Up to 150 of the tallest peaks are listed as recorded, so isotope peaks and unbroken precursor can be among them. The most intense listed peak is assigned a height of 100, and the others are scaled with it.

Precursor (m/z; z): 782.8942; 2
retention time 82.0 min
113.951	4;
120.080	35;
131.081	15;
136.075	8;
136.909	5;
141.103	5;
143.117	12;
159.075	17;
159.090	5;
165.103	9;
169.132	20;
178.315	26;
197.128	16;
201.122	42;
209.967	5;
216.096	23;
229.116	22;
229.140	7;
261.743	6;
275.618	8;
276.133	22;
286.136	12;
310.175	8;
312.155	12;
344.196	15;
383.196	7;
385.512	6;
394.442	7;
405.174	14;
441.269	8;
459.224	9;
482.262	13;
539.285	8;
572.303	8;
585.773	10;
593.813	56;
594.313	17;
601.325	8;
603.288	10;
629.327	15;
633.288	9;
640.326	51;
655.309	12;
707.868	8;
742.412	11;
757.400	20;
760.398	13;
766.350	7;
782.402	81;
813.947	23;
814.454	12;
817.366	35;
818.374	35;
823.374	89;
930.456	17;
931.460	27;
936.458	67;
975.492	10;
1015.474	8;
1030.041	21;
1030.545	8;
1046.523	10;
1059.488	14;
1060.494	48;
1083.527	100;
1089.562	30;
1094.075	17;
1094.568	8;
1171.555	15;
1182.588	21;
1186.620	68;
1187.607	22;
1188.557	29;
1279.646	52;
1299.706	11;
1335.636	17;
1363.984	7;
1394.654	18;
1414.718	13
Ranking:
1. VADPVFLGYC[Nethylmaleimide]ISR [0.99]
Modifications: N-ethylmaleimide on C10
Calculated monoisotopic mass: 1563.7756 Da
Error: -1.1 ppm
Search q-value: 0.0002
Neutral mass: 1563.774 Da
Residues whose order the peaks leave open: V1-A2, C10-R13
Annotation: 603.29 = y4, 766.35 = y5, 823.37 = y6, 936.46 = y7, 1083.53 = y8, 1182.59 = y9, 1279.65 = y10, 640.33 = y10^2, 1394.65 = y11, 286.14 = b3, 383.20 = b4, 482.26 = b5, 629.33 = b6, 742.41 = b7, 143.12 = a2, 312.16 = int(DPV), 344.20 = int(PVF), 459.22 = int(DPVF), 120.08 = imm(F), 136.08 = imm(Y)

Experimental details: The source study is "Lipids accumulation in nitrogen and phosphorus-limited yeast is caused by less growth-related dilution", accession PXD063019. Species in the dataset: Yarrowia lipolytica and Rhodotorula toruloides. Sample details: strain: IFO0880; material: cells; method: label-free data-dependent acquisition, Orbitrap Fusion Lumos. Digestion was done with trypsin. Method used for fragmentation: HCD.